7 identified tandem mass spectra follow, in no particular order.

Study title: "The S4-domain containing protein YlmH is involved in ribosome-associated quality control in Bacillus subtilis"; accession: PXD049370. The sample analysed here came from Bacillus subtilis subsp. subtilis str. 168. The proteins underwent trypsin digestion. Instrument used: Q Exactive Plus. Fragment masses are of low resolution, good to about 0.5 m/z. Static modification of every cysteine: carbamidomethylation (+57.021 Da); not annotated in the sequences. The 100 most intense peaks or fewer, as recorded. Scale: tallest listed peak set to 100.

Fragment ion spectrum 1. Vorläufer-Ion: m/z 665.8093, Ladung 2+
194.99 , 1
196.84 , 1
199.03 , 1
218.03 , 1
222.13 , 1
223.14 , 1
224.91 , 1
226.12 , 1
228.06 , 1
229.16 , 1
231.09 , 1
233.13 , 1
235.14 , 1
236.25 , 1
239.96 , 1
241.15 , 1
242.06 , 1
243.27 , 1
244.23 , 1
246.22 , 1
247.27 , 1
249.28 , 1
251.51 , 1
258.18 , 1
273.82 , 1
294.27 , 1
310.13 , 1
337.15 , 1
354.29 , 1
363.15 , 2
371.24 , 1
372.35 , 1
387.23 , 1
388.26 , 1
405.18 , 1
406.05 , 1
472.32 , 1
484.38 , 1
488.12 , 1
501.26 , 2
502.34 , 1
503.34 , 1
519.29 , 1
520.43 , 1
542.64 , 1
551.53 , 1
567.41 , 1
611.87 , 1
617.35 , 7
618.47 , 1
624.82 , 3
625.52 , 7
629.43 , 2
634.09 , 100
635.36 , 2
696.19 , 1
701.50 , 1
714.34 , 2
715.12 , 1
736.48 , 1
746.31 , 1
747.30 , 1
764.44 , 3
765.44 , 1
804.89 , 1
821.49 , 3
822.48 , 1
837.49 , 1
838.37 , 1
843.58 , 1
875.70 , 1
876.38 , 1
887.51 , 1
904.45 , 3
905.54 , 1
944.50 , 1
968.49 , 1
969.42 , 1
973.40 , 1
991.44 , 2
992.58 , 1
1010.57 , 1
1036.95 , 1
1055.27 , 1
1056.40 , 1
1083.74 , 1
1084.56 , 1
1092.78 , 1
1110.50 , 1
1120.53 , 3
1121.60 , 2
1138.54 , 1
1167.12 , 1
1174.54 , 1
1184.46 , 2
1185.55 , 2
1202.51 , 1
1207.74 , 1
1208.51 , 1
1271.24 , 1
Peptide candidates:
1) RMVTEFGM[Oxidation]SEK	90%
Assignments:
714.34  y6
617.35  b5
764.44  b6 +F
821.49  b7 +G
1184.46  b10 +M[Oxidation]SE
618.47  b5 13C
765.44  b6 13C
822.48  b7 13C
1185.55  b10 13C

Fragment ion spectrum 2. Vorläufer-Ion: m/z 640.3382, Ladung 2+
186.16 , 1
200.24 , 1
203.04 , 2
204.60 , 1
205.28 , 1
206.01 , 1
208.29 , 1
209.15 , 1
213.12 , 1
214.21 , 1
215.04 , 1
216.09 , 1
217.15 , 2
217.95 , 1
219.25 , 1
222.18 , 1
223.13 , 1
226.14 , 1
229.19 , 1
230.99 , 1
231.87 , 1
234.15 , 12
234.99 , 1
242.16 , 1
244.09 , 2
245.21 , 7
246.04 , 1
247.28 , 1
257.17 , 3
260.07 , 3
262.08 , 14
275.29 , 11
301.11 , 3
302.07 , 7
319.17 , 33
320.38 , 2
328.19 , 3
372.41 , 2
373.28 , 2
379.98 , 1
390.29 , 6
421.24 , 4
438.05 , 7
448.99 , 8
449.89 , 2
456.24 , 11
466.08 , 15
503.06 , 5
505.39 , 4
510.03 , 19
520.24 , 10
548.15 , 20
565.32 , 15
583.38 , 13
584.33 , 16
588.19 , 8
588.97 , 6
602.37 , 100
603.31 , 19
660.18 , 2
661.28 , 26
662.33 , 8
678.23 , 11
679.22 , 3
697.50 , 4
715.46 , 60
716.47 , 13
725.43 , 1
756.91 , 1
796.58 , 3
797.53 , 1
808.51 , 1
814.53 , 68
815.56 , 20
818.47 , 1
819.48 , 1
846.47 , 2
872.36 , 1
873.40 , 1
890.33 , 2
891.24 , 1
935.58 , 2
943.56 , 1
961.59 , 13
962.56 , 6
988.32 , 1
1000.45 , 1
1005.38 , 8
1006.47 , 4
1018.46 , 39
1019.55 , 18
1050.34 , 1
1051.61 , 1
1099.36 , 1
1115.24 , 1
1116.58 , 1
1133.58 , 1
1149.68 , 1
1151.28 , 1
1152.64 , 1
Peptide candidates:
1) NFGFVIPDDKK	99%
Assignments:
275.29  y2 +KK
390.29  y3 +D
505.39  y4 +D
602.37  y5 +P
715.46  y6 +I
814.53  y7 +V
961.59  y8 +F
1018.46  y9 +G
510.03  y9++
583.38  y10++ +F
262.08  b2 +NF
319.17  b3 +G
565.32  b5 +FV
1005.38  b9
257.17  y2-H2O
584.33  y5-H2O
697.50  y6-H2O
796.58  y7-H2O
244.09  b2-H2O
245.21  b2-NH3
301.11  b3-H2O
302.07  b3-NH3
661.28  b6-NH3
234.15  a2
603.31  y5 13C
662.33  b6-NH3 13C
716.47  y6 13C
797.53  y7-H2O 13C
815.56  y7 13C
962.56  y8 13C
1006.47  b9 13C
1019.55  y9 13C

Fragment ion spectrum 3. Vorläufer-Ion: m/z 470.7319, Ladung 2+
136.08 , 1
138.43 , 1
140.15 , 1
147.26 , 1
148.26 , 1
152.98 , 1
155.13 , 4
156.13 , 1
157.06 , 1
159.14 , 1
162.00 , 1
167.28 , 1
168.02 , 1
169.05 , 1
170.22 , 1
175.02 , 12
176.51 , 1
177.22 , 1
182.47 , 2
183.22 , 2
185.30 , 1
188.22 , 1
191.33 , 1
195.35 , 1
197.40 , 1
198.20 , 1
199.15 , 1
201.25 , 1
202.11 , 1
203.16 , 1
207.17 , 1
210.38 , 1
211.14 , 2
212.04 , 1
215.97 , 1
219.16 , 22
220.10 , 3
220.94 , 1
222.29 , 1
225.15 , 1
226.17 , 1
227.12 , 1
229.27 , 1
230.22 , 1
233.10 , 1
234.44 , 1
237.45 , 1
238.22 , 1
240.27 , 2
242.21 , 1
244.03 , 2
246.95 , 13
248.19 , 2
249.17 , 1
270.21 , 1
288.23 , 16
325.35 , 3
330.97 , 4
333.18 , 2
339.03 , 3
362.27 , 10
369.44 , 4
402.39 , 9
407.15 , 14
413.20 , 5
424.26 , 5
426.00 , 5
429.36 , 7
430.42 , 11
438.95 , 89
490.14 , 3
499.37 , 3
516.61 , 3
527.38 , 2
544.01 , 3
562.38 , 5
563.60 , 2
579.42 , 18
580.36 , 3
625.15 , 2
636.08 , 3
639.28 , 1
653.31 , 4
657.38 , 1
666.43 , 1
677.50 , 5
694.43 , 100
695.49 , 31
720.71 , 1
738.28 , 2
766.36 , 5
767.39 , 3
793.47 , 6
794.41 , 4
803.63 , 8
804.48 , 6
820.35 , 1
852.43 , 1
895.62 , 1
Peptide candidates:
1) M[Oxidation]VDQYLR	99%
Assignments:
175.02  y1 +R
288.23  y2 +L
579.42  y4 +QY
694.43  y5 +D
793.47  y6 +V
246.95  b2 +M[Oxidation]V
362.27  b3 +D
490.14  b4 +Q
653.31  b5 +Y
766.36  b6 +L
562.38  y4-NH3
219.16  a2
580.36  y4 13C
695.49  y5 13C
767.39  b6 13C
794.41  y6 13C

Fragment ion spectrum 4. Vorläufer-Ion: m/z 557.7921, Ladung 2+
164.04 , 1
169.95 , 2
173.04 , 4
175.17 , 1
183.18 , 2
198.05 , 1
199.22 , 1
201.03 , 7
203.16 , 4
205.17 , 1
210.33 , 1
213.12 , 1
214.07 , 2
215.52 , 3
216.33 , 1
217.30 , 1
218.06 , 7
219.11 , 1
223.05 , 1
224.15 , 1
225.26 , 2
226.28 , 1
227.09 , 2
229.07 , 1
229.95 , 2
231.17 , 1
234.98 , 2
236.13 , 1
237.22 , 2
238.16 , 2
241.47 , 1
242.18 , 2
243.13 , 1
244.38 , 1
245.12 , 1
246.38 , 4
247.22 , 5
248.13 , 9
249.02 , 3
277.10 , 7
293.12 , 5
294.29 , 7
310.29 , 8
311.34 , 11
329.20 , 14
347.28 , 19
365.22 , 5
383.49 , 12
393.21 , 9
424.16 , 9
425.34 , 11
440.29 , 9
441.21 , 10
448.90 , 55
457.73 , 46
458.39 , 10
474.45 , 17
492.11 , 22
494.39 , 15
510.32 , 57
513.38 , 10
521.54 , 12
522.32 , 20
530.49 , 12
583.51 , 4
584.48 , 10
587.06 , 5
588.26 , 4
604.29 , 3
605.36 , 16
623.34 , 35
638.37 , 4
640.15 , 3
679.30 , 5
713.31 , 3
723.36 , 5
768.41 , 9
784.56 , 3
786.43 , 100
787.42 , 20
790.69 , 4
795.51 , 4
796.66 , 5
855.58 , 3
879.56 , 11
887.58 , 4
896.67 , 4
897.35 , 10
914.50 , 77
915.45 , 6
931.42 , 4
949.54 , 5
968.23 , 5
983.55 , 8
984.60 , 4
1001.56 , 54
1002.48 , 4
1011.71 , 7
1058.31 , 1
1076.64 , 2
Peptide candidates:
1) ISQYLYEAK	99%
Assignments:
218.06  y2 +AK
347.28  y3 +E
510.32  y4 +Y
623.34  y5 +L
786.43  y6 +Y
914.50  y7 +Q
457.73  y7++
1001.56  y8 +S
329.20  b3 +ISQ
605.36  b5 +YL
768.41  b6 +Y
448.90  y7-H2O++
983.55  y8-H2O
311.34  b3-H2O
787.42  y6 13C
915.45  y7 13C
984.60  y8-H2O 13C
1002.48  y8 13C

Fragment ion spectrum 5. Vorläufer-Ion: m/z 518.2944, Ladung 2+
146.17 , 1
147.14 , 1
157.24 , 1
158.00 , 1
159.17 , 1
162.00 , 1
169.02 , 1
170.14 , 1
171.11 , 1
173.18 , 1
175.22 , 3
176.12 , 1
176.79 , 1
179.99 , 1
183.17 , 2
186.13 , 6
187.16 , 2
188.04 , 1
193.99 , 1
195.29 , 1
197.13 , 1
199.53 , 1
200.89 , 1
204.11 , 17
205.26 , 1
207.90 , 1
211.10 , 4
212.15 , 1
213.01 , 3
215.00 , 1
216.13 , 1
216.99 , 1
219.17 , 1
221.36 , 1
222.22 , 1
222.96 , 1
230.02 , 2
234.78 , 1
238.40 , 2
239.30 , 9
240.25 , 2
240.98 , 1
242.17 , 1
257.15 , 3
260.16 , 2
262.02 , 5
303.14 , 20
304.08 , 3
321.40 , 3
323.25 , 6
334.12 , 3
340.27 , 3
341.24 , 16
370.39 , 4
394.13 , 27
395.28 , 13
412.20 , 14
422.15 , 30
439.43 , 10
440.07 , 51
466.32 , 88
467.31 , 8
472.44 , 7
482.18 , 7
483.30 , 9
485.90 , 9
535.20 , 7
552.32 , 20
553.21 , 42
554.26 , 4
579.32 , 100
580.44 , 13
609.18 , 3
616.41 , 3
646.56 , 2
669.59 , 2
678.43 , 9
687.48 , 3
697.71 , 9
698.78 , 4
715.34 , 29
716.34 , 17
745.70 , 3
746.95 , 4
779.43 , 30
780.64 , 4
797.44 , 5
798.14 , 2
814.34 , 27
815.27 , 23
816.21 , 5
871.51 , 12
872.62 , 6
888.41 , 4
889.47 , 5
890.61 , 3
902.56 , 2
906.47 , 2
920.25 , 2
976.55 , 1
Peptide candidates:
1) QQTVIYVGK	99%
Assignments:
204.11  y2 +GK
303.14  y3 +V
466.32  y4 +Y
579.32  y5 +I
678.43  y6 +V
779.43  y7 +T
257.15  b2 +QQ
186.13  y2-H2O
341.24  b3-NH3
552.32  b5-H2O
553.21  b5-NH3
715.34  b6-H2O
814.34  b7-H2O
871.51  b8-H2O
467.31  y4 13C
554.26  b5-NH3 13C
580.44  y5 13C
872.62  b8-H2O 13C

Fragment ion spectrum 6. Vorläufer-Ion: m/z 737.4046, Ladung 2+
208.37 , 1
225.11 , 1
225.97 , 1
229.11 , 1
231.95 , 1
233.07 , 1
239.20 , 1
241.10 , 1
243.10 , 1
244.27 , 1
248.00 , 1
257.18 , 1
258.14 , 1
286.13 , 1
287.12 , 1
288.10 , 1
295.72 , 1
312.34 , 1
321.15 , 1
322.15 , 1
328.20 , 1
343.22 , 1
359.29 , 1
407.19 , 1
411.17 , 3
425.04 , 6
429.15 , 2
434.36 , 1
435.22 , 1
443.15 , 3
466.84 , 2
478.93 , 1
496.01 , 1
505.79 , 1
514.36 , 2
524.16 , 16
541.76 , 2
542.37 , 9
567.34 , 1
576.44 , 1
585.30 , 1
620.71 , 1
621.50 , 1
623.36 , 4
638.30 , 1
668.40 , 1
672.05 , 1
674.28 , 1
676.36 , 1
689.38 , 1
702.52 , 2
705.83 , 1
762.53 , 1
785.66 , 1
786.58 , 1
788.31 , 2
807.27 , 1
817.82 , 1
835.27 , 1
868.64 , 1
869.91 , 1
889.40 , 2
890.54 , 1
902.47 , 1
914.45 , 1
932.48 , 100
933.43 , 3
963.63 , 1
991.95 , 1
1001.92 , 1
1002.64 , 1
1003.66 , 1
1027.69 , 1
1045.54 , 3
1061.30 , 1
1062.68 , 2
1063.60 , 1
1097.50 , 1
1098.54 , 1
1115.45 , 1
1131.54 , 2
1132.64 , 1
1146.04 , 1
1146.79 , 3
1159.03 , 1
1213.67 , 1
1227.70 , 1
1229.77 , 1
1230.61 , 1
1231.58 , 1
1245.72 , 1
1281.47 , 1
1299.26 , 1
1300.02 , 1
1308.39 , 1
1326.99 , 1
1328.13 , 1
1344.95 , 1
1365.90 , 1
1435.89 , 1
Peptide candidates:
1) VEVTIPM[Oxidation]TDLALR	90%
Assignments:
932.48  y8
1045.54  y9 +I
1146.79  y10 +T
623.36  y11++ +V
542.37  b5
411.17  b4-H2O
524.16  b5-H2O
933.43  y8 13C

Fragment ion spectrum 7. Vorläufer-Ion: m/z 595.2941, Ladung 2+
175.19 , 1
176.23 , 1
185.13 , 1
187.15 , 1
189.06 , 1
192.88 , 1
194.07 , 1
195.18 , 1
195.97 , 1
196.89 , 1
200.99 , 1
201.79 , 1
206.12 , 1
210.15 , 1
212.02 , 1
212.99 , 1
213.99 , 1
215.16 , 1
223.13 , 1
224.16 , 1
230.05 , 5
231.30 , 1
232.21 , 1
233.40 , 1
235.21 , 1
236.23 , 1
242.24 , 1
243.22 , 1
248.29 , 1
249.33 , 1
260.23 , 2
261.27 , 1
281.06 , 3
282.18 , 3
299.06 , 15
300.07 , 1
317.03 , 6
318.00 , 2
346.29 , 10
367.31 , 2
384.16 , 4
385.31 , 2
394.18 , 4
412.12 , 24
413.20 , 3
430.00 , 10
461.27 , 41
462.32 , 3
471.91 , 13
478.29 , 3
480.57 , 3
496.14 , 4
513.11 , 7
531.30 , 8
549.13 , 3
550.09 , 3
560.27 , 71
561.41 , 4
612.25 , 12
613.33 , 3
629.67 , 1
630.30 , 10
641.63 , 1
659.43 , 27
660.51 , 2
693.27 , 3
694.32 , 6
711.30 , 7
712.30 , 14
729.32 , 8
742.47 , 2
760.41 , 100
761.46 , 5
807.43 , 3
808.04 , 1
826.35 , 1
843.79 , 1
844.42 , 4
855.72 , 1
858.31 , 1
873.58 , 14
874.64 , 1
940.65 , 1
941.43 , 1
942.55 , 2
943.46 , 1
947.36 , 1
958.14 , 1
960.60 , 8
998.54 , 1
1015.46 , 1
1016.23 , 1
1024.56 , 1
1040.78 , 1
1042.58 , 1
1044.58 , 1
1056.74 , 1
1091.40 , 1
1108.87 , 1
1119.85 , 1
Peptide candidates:
1) DNSITVVDNGR	99%
Assignments:
346.29  y3 +NGR
461.27  y4 +D
560.27  y5 +V
659.43  y6 +V
760.41  y7 +T
873.58  y8 +I
960.60  y9 +S
230.05  b2 +DN
317.03  b3 +S
430.00  b4 +I
531.30  b5 +T
630.30  b6 +V
729.32  b7 +V
844.42  b8 +D
742.47  y7-H2O
942.55  y9-H2O
471.91  y9-H2O++
299.06  b3-H2O
412.12  b4-H2O
513.11  b5-H2O
612.25  b6-H2O
711.30  b7-H2O
712.30  b7-NH3
462.32  y4 13C
561.41  y5 13C
660.51  y6 13C
761.46  y7 13C
874.64  y8 13C
943.46  y9-H2O 13C